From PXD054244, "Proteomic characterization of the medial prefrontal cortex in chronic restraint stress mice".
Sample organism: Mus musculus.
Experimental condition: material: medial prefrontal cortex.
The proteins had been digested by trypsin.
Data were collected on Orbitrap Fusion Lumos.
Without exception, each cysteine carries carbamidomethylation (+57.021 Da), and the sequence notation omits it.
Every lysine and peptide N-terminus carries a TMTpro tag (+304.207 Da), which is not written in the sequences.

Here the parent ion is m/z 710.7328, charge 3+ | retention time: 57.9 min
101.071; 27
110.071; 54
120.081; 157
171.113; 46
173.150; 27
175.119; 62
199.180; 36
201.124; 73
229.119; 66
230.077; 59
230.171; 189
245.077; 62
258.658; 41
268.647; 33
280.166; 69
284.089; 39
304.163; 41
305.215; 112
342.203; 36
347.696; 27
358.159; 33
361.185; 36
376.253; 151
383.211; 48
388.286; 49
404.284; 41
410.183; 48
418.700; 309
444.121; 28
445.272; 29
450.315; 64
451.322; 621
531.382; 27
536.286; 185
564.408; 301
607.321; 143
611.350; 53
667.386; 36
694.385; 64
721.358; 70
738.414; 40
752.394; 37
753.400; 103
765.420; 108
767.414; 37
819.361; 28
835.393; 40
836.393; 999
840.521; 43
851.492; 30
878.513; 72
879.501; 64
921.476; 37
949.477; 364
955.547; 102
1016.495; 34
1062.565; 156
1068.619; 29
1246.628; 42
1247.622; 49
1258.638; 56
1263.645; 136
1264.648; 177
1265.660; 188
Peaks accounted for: [(120.081, "imm(F)"), (201.124, "int. DL-CO"), (229.119, "int. DL"), (230.077, "int. ND"), (245.077, "int. DE"), (305.215, "intact tag"), (342.203, "int. DLL"), (358.159, "int. IDE"), (376.253, "b1"), (451.322, "y1"), (536.286, "b2"), (564.408, "y2"), (607.321, "b3"), (721.358, "b4"), (819.361, "b5-NH3"), (836.393, "b5"), (840.521, "y4"), (949.477, "b6"), (955.547, "y5"), (1062.565, "b7"), (1068.619, "y6")]
Proposed peptide: ACANDLLIDEFLK - 0.99
Modifications: only the fixed ones
Molecular formula: C83[13C]14H158N18[15N]4O28S
Theoretical neutral mass: 2129.1688 Da
Mass error: +3.7 ppm
Explained intensity: 58%
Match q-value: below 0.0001
Source protein: Mitogen-activated protein kinase kinase kinase 5 (Map3k5, O35099)
Residues: 934-946
Residues whose order the peaks leave open: E10-F11